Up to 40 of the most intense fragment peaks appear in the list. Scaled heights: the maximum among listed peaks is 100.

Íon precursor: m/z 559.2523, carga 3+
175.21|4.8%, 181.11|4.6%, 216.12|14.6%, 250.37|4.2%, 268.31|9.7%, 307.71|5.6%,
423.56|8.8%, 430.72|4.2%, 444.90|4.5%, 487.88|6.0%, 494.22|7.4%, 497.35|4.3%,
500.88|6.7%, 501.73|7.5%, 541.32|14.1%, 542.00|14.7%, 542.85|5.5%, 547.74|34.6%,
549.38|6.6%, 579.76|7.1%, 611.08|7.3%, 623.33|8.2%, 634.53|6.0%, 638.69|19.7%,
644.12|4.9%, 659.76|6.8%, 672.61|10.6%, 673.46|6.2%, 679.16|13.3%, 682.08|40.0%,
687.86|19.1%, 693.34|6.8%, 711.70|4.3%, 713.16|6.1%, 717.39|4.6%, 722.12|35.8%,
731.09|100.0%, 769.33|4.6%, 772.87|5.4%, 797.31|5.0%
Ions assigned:
175.21  y1 +R
579.76  y9^2+
623.33  y10^2+ +S
731.09  y12^2+ +SQ
216.12  b2 +SQ
250.37  y4-H3PO4^2+
307.71  y5-H3PO4^2+
638.69  y11-H3PO4^2+
682.08  y12-H3PO4^2+
Candidate sequences:
1. SQSQSLAFDDRS(+79.97)VR [highly likely, 95%]
Modified residues: phosphorylation on S12; Molecular formula: C65H107N22O28P; Explained intensity: 42%; Bonds covered: 4 of 13; Precursor neutral mass: 1674.735 Da; Order not fixed by the main ion series: S1-Q2, S3-Q4, L6-V13

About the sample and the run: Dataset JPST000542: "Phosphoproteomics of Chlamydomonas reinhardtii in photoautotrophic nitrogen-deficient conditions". Experimental condition: organism: Chlamydomonas reinhardtii; material: cells; genotype: wild type; medium: photoautotrophic, nitrogen-deficient, air with 5% CO2. Digestion of the proteins employed trypsin. Spectra from LTQ Orbitrap. The fragment scans are low resolution (about ±0.5 m/z).